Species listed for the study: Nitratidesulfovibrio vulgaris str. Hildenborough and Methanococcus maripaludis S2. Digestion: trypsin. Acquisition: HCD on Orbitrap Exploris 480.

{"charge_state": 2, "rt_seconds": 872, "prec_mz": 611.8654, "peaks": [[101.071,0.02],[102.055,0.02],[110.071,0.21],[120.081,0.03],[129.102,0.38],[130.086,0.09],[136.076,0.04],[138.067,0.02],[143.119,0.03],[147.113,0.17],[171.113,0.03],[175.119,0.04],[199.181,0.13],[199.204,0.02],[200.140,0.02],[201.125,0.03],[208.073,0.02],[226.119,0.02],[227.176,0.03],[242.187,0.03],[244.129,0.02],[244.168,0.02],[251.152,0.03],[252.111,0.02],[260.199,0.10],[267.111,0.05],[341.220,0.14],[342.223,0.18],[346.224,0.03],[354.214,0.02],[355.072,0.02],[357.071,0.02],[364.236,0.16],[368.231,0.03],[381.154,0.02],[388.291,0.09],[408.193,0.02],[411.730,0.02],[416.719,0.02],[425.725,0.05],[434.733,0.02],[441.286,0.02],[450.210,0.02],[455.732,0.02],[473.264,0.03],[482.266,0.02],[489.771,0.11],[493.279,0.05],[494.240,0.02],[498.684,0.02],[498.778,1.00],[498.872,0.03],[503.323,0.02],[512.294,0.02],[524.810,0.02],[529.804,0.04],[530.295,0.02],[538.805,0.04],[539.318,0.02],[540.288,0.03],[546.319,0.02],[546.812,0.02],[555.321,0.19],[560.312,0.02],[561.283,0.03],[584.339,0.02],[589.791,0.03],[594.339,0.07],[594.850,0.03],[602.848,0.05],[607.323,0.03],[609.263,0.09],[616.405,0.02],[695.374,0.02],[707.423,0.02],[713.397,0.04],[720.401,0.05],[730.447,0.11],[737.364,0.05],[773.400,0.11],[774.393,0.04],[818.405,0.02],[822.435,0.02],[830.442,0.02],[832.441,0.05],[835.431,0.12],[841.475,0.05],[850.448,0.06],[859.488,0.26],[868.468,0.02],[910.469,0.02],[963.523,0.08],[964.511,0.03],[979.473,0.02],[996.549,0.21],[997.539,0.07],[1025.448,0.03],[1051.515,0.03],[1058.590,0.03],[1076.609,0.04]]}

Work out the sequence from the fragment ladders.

Precursor m/z 611.8654 at 2+ works out to 1221.716 Da neutral mass.

y series, read from the C-terminus, beginning at water plus a proton (19.018):
y1 147.113: +128.095 = K
y2 260.199: +113.086 = L/I
y3 388.291: +128.092 = K
y4 503.323: +115.032 = D
y5 616.405: +113.082 = L/I
y6 730.447: +114.042 = N
y7 859.488: +129.041 = E
y8 996.549: +137.061 = H
From the last y ion to the intact peptide (MH+): 226.17 = perhaps L/I + L/I

b-ion ladder, read starting at the N-terminus, from a single proton (1.007):
b2 227.176: +226.169 = perhaps L/I + L/I
b3 364.236: +137.060 = H
b4 493.279: +129.043 = E
b5 607.323: +114.044 = N
b6 720.401: +113.078 = L/I
b7 835.431: +115.030 = D
b8 963.523: +128.092 = K
b9 1076.609: +113.086 = L/I
Between the last b ion and the whole peptide (MH+ - H2O): 128.10 = K

Reading, N- to C-terminus: {226.169}HENLDKLK (unresolved stretches are given as masses). Mass does not tell L from I, so L stands for either.

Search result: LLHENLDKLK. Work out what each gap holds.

Gap 226.169 -> LL (226.168)
The peptide's calculated mass is 1221.708 Da.

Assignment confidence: confident
What each peak is:
147.113 y1
260.199 y2
388.291 y3
503.323 y4
616.405 y5
730.447 y6
859.488 y7
996.549 y8
498.778 y8²⁺
555.321 y9²⁺
227.176 b2
364.236 b3
493.279 b4
607.323 b5
720.401 b6
835.431 b7
963.523 b8
482.266 b8²⁺
1076.609 b9
538.805 b9²⁺
129.102 y1-H2O
130.086 y1-NH3
242.187 y2-H2O
841.475 y7-H2O
489.771 y8-H2O²⁺
546.319 y9-H2O²⁺
546.812 y9-NH3²⁺
346.224 b3-H2O
818.405 b7-NH3
473.264 b8-H2O²⁺
1058.590 b9-H2O
529.804 b9-H2O²⁺
530.295 b9-NH3²⁺
199.181 a2
602.848 prec-H2O²⁺
244.129 internal DK
251.152 internal LH
267.111 internal HE
381.154 internal HEN
494.240 internal LHEN
102.055 imm(E)
110.071 imm(H)